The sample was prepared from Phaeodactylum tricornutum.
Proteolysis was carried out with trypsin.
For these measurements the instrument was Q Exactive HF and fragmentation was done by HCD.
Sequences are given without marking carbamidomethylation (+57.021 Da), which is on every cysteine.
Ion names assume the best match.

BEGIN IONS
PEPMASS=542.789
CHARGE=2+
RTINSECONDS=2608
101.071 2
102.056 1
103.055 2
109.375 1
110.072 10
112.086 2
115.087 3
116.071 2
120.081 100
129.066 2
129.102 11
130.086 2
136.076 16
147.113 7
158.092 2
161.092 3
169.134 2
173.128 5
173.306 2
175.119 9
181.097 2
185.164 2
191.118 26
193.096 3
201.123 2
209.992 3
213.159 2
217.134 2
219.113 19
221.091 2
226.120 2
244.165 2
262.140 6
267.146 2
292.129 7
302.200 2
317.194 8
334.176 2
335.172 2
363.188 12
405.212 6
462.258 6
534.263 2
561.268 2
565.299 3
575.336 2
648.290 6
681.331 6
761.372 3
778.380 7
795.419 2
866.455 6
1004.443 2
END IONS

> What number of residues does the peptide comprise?
10 residues.

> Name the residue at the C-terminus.
Lysine, written K.

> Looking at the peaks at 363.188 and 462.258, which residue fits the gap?
Peak-to-peak difference 99.070; matches valine (V), residue mass 99.068.

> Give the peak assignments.
147.113 = y1 +K; 262.140 = y2 +D; 363.188 = y3 +T; 462.258 = y4 +V; 575.336 = y5 +L; 795.419 = y7 +GY; 866.455 = y8 +A; 219.113 = b2 +FA; 129.102 = y1-H2O; 130.086 = y1-NH3; 191.118 = a2; 101.071 = int AG-CO; 129.066 = int AG; 173.128 = int VT-CO; 185.164 = int LV-CO; 193.096 = int GY-CO; 201.123 = int VT; 213.159 = int LV; 221.091 = int GY; 292.129 = int AGY; 334.176 = int GYL; 405.212 = int AGYL; 120.081 = imm. F; 136.076 = imm. Y

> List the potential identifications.
1. FAAGYLVTDK 0.99

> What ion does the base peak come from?
m/z 120.081 is imm. F: the immonium ion of phenylalanine.